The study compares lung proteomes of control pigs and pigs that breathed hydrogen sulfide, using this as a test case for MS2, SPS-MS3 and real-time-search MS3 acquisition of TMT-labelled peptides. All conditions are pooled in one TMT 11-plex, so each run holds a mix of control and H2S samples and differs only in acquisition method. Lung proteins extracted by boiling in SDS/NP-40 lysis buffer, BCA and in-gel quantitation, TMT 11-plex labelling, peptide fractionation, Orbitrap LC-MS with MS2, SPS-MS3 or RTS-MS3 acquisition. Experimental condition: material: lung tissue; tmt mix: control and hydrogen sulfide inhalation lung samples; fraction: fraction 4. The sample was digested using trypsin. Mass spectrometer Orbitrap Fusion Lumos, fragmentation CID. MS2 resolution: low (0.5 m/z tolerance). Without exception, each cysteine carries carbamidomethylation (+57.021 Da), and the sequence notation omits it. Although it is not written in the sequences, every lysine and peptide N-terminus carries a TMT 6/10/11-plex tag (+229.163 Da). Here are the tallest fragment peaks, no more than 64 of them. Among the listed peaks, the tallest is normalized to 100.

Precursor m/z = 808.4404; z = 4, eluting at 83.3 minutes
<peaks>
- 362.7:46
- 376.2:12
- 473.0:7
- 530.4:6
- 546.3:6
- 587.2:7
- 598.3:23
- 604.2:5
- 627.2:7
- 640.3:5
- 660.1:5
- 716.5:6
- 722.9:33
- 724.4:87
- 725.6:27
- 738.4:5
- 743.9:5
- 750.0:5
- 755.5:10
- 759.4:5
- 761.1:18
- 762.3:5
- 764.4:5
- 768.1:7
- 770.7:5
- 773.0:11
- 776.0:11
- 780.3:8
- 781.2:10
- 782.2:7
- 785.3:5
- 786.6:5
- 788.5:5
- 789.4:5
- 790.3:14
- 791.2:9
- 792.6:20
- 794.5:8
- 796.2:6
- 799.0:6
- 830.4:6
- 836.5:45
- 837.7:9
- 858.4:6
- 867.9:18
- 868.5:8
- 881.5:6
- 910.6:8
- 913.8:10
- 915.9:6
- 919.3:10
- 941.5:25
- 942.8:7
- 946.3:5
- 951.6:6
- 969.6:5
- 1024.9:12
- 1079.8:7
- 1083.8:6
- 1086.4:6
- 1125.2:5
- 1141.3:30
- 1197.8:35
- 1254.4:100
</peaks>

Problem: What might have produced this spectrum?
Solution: SRPEGPDGGLPEEALFGNLDLLPPPGK, probability 99%

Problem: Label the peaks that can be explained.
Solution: 376.2 is y1, 530.4 is y3, 724.4 is y5, 362.7 is y5²⁺, 598.3 is b10²⁺, 776.0 is b13²⁺, 867.9 is b15²⁺, 941.5 is b16²⁺, 1141.3 is b20²⁺, 1197.8 is b21²⁺, 1254.4 is b22²⁺, 738.4 is b5-H2O